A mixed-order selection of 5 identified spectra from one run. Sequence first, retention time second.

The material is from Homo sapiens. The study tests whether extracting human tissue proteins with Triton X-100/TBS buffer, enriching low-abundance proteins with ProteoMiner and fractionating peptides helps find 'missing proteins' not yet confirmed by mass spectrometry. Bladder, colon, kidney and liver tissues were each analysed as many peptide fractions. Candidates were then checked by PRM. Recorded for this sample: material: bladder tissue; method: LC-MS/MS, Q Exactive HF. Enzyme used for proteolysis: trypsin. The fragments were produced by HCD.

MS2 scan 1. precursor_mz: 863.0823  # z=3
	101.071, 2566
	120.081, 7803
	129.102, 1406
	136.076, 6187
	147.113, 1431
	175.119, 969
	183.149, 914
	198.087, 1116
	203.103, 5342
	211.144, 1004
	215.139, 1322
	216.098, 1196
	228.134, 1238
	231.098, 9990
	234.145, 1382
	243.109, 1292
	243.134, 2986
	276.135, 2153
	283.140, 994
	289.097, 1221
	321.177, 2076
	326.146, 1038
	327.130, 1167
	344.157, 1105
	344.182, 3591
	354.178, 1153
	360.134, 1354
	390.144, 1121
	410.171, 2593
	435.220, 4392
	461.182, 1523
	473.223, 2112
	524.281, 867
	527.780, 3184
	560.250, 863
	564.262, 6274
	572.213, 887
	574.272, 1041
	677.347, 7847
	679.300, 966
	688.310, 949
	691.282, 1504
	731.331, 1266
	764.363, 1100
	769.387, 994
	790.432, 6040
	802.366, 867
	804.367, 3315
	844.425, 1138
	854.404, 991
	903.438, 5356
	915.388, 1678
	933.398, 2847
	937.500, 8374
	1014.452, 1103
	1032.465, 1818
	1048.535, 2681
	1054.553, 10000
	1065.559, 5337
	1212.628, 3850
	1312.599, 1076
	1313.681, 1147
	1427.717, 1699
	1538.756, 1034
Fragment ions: 147.113 y1, 234.145 y2, 321.177 y3, 435.220 y4, 564.262 y5, 677.347 y6, 790.432 y7, 937.500 y8, 1065.559 y9, 1212.628 y10, 1313.681 y11, 1427.717 y12, 231.098 b2, 344.182 b3, 473.223 b4, 574.272 b5, 933.398 b8, 1032.465 b9, 129.102 y1-H2O, 1048.535 y9-NH3, 524.281 y9-H2O^2+, 1538.756 y13-NH3, 769.387 y13-H2O^2+, 915.388 b8-H2O, 1014.452 b9-H2O, 203.103 a2, 198.087 int(NT-H2O), 215.139 int(EL-CO), 216.098 int(NT), 228.134 int(VQ), 243.109 int(QN), 243.134 int(EL), 276.135 int(FQ), 289.097 int(C[+57.0215]Q), 326.146 int(QNT-H2O), 344.157 int(QNT), 360.134 int(C[+57.0215]QA), 390.144 int(TC[+57.0215]Q), 461.182 int(TC[+57.0215]QA), 101.071 Q immonium, 120.081 F immonium
Top candidate: TELETC[+57.0215]QAVQNTFQFLLENSSK, 99%
tR = 103.0 min

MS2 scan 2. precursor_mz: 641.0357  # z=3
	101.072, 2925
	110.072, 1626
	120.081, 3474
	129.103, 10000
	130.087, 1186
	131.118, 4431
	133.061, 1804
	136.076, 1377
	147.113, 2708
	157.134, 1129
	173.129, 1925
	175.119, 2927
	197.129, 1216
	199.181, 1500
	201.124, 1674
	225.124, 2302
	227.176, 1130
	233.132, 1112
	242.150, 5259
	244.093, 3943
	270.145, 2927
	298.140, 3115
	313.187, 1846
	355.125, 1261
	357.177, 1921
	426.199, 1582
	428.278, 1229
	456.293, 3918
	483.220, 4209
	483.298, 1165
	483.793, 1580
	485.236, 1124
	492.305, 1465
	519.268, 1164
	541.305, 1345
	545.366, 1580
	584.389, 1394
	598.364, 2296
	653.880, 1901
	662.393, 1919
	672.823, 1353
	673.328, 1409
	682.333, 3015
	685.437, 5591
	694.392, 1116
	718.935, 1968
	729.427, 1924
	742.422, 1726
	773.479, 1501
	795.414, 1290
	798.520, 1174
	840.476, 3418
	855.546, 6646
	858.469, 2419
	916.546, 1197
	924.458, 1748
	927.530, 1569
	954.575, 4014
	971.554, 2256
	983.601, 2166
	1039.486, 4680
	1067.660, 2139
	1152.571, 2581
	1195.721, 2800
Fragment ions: 147.113 y1, 742.422 y6, 954.575 y8, 1067.660 y9, 1195.721 y11, 598.364 y11^2+, 662.393 y12^2+, 718.935 y13^2+, 840.476 y15^2+, 242.150 b2, 357.177 b3, 485.236 b4, 129.103 y1-H2O, 130.087 y1-NH3, 653.880 y12-NH3^2+, 225.124 b2-NH3, 101.072 Q immonium
Top candidate: LQN[+0.9840]QLQGAIVIERPNVK, 90%; LQNQ[+0.9840]LQGAIVIERPNVK, 5%
The doubt is over which residue is modified.
tR = 56.0 min

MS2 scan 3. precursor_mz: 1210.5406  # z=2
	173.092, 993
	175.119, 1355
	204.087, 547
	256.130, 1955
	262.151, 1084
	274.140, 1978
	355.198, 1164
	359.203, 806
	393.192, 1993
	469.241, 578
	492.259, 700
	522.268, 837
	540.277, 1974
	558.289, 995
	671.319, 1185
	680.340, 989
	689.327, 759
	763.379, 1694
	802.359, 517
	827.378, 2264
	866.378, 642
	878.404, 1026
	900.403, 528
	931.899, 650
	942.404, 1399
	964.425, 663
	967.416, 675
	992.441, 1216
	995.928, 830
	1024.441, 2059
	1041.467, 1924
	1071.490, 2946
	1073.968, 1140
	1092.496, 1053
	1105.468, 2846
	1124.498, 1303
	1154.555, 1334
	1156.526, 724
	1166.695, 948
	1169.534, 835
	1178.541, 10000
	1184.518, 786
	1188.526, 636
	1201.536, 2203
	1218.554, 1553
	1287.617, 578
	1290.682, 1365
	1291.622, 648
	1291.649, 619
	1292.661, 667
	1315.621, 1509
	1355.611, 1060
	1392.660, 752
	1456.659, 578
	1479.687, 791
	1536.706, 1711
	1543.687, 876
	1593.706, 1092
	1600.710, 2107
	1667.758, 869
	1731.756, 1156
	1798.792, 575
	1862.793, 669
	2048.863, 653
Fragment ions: 175.119 y1, 262.151 y2, 393.192 y3, 492.259 y4, 680.340 y6, 827.378 y7, 942.404 y8, 1105.468 y9, 1218.554 y10, 1355.611 y11, 1456.659 y12, 1543.687 y13, 1600.710 y14, 1731.756 y15, 866.378 y15^2+, 1862.793 y16, 931.899 y16^2+, 967.416 y17^2+, 995.928 y18^2+, 1024.441 y19^2+, 1073.968 y20^2+, 1124.498 y21^2+, 173.092 b2, 274.140 b3, 558.289 b7, 689.327 b8, 964.425 b11, 1315.621 b14, 1593.706 b16, 763.379 y7-CH4SO, 878.404 y8-CH4SO, 1041.467 y9-CH4SO, 1154.555 y10-CH4SO, 1392.660 y12-CH4SO, 1479.687 y13-CH4SO, 1536.706 y14-CH4SO, 1667.758 y15-CH4SO, 1798.792 y16-CH4SO, 992.441 y19-CH4SO^2+, 1092.496 y21-CH4SO^2+, 256.130 b3-H2O, 355.198 b4-H2O, 469.241 b6-H2O, 540.277 b7-H2O, 671.319 b8-H2O, 802.359 b9-H2O, 1184.518 b13-H2O, 1287.617 a14, 1178.541 precursor-CH4SO^2+, 1201.536 precursor-H2O^2+
Top candidate: TATVGGAMMGSTHIYDM[+15.9949]STVMSR, 99%
tR = 58.9 min

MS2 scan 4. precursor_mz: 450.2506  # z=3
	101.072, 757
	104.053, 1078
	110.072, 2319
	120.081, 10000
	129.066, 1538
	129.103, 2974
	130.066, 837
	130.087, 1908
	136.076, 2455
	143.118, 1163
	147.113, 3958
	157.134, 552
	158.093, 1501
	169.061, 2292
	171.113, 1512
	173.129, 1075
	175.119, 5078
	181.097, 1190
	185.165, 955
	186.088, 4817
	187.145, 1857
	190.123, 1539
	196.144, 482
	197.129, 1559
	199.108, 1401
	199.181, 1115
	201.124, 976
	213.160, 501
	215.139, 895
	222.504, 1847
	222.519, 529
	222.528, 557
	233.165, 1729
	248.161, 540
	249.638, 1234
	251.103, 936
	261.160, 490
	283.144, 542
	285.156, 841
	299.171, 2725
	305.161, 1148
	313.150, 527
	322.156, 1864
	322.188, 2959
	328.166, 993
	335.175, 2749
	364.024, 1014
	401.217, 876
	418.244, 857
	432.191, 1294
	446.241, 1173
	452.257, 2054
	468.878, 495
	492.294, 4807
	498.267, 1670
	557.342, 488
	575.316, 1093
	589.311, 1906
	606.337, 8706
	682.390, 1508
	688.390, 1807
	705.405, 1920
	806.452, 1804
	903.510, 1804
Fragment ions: 175.119 y1, 322.188 y2, 492.294 y4, 606.337 y5, 705.405 y6, 806.452 y7, 903.510 y8, 452.257 y8^2+, 186.088 b2, 299.171 b3, 446.241 b4, 305.161 y2-NH3, 418.244 y3-NH3, 589.311 y5-NH3, 169.061 b2-NH3, 158.093 a2, 143.118 int(GL-CO), 171.113 int(GL), 173.129 int(TV-CO), 181.097 int(PT-H2O), 199.108 int(PT), 201.124 int(TV), 233.165 int(IF-CO), 261.160 int(IF), 285.156 int(NGL), 101.072 Q immonium, 120.081 F immonium
Top candidate: GQIFPTVNGLFR, 99%
tR = 85.5 min

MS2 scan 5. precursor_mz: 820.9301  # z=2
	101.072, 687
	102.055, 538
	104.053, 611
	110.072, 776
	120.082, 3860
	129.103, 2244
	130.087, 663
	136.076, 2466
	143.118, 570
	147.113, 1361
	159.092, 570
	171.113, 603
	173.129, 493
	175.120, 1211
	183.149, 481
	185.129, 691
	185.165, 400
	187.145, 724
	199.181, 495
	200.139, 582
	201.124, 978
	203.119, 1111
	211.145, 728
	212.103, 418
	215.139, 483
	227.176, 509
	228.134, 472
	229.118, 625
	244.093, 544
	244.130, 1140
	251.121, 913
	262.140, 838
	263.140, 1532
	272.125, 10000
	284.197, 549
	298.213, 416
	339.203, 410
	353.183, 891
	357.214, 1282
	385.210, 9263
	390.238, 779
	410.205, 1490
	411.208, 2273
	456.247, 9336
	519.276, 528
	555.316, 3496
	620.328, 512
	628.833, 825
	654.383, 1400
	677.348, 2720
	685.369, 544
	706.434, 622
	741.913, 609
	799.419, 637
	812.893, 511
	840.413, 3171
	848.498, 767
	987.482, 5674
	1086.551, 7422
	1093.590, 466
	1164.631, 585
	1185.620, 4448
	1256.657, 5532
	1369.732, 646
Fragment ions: 147.113 y1, 262.140 y2, 390.238 y3, 519.276 y4, 620.328 y5, 677.348 y6, 840.413 y7, 987.482 y8, 1086.551 y9, 1185.620 y10, 1256.657 y11, 628.833 y11^2+, 1369.732 y12, 685.369 y12^2+, 741.913 y13^2+, 272.125 b2, 385.210 b3, 456.247 b4, 555.316 b5, 654.383 b6, 129.103 y1-H2O, 130.087 y1-NH3, 244.130 a2, 357.214 a3, 143.118 int(AV-CO), 171.113 int(AV), 185.129 int(LA), 199.181 int(LL-CO), 227.176 int(LL), 284.197 int(LAV), 298.213 int(LLA), 102.055 E immonium, 120.082 F immonium, 136.076 Y immonium
Top candidate: [+43.0058]-DLLAVVFYGTEKDK, 99%
tR = 104.9 min